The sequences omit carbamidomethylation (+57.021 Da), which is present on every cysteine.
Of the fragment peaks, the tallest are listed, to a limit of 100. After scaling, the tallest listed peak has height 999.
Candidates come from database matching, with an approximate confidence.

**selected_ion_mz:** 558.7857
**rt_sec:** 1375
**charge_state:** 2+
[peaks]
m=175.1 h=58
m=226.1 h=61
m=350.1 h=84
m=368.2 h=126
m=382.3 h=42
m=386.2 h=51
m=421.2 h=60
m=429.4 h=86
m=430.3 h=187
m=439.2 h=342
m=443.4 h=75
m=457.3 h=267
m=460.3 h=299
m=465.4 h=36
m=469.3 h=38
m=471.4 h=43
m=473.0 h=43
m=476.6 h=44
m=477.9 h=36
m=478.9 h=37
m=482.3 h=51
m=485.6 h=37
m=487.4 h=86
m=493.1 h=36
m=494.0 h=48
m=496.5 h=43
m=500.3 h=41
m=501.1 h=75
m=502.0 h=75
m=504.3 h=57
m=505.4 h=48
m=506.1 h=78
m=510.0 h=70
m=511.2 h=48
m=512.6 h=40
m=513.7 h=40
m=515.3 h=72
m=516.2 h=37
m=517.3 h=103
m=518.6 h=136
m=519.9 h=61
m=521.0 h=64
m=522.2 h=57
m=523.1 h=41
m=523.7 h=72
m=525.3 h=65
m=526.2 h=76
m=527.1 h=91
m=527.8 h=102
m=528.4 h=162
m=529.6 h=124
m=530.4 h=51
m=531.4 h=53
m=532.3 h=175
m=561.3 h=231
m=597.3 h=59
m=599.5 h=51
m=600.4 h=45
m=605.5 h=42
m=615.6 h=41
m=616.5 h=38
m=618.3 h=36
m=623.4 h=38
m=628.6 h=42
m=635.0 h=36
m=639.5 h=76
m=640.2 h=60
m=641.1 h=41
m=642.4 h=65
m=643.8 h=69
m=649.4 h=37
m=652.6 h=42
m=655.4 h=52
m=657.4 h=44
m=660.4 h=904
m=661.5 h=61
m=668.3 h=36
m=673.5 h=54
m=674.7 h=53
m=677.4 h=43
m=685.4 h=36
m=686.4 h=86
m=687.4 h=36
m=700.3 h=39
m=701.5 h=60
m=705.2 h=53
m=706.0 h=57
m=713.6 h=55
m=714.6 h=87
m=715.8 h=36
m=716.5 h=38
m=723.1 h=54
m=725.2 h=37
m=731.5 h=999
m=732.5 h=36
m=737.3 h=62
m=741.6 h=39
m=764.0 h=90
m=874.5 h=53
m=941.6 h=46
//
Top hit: [Formyl]-GGDKAVTGVER (confidence 80%); or anything else (confidence 20%)
Precursor neutral mass: 1115.557 Da
Fragment matches: 368.2 (b4-18) | 430.3 (y8^2) | 439.2 (b5-18) | 457.3 (b5) | 460.3 (y4) | 561.3 (y5) | 639.5 (b7-18) | 642.4 (y6-18) | 657.4 (b7) | 660.4 (y6) | 661.5 (y6 13C) | 686.4 (a8) | 731.5 (y7) | 732.5 (y7 13C)

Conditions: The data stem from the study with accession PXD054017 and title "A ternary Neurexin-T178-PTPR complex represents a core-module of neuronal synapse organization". Organisms in this study: Mus musculus and Rattus norvegicus. Sample details: material: brain membrane fraction; treatment: affinity purification with anti-GBRG2; method: Orbitrap Elite, CID top10. Proteolytic enzyme: trypsin. Expect fragment mass errors of up to 0.5 m/z.